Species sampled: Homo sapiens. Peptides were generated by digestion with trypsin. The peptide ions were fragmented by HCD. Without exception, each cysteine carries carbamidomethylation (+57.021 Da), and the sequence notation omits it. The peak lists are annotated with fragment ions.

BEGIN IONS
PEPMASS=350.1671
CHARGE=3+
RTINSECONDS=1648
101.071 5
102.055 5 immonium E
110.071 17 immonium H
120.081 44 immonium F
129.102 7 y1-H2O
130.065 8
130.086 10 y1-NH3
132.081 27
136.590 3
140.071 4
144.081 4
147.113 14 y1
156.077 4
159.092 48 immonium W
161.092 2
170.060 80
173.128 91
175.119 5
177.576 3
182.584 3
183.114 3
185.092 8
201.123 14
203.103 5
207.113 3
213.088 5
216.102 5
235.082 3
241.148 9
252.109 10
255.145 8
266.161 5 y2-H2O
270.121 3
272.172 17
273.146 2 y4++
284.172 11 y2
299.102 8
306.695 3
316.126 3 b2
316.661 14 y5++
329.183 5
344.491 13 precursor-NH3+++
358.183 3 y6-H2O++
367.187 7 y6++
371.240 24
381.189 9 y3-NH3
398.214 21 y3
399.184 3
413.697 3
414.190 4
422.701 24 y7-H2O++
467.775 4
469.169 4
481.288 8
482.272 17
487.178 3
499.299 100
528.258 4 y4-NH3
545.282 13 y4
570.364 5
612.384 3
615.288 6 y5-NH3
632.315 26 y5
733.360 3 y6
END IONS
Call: WETSFNHK
Est. probability: 99%
Other possibilities: none
PTMs: none
Calculated monoisotopic mass: 1047.4774 Da
Error: +2.0 ppm
Intensity explained: 37%
Protein match: Plasma serine protease inhibitor (SERPINA5, P05154)
Residues: 209-216
Species: Homo sapiens